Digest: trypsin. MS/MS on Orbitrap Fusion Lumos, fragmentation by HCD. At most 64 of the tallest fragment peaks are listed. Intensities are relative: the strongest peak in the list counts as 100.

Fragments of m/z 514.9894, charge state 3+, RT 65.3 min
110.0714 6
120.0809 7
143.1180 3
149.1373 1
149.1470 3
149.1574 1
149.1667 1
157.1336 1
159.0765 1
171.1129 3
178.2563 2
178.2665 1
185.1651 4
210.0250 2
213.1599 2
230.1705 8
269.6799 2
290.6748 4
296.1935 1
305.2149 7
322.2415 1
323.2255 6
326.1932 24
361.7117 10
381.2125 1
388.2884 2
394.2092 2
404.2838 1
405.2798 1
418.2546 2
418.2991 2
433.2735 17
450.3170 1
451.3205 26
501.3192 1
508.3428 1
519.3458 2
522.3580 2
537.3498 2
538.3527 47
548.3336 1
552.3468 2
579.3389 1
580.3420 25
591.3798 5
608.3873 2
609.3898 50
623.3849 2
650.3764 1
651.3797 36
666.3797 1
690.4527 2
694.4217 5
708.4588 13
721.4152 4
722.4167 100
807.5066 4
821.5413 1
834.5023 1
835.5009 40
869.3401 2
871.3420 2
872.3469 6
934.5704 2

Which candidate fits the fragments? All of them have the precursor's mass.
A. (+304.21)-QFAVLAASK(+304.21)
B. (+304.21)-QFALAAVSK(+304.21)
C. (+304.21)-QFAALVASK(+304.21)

C. b and y ions matched in the spectrum: 8 for A, 8 for B and 12 for C.

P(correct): 99%
Peak labels:
| m/z | ion |
|---|---|
| 722.42 | b4 |
| 609.39 | y3 |
| 538.35 | y2 |
| 835.50 | b5 |
| 651.38 | b3 |
| 451.32 | y1 |
| 580.34 | b2 |
| 433.27 | b1 |
| 708.46 | y4 |
| 305.21 | tag ion |
| 120.08 | Imm-F |
| 591.38 | y3-18 |
| 694.42 | a4 |
| 807.51 | a5 |
| 185.17 | LV-28 internal |
| 143.12 | VA-28 internal |
| 171.11 | VA internal |
| 623.38 | a3 |
| 269.68 | y2(2+) |
| 552.35 | a2 |
| 213.16 | LV internal |
| 934.57 | b6 |
| 690.45 | y4-18 |
| 296.19 | y3-18(2+) |
| 405.28 | a1 |
| 159.08 | AS internal |
| 821.54 | y5 |